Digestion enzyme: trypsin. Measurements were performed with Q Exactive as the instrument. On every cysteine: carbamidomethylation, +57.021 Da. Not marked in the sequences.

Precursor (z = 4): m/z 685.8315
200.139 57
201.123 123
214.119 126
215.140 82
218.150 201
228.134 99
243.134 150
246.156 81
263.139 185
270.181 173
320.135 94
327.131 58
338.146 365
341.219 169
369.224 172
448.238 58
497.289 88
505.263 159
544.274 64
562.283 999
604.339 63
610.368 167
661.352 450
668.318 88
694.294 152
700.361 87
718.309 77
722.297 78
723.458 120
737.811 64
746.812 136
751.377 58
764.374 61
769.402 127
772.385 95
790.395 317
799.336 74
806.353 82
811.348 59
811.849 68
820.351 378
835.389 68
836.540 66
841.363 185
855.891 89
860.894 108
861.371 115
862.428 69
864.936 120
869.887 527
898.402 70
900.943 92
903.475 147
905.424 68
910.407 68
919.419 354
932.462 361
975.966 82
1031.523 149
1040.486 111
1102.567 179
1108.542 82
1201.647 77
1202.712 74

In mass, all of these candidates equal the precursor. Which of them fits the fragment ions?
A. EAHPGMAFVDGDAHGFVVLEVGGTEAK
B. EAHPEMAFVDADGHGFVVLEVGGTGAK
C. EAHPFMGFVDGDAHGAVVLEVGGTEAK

EAHPGMAFVDGDAHGFVVLEVGGTEAK, candidate A.

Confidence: secure
Fragment assignments: 562.283 = y6 | 869.887 = b17++ | 661.352 = y7 | 820.351 = b16++ | 338.146 = b3 | 919.419 = b18++ | 790.395 = y8 | 218.150 = y2 | 841.363 = b8 | 505.263 = y5 | 694.294 = b7 | 243.134 = int. LE | 903.475 = y9 | 746.812 = b15++ | 214.119 = int. VGG | 201.123 = y2-NH3 | 1040.486 = b20++ | 772.385 = y8-H2O | 320.135 = b3-H2O | 900.943 = y18++ | 215.140 = int. LE-CO | 975.966 = b19++ | 718.309 = b14++ | 811.849 = b16-H2O++ M+1 | 910.407 = b18-H2O++ | 544.274 = y6-H2O | 737.811 = b15-H2O++ | 811.348 = b16-H2O++ | 448.238 = y4 | 200.139 = y2-H2O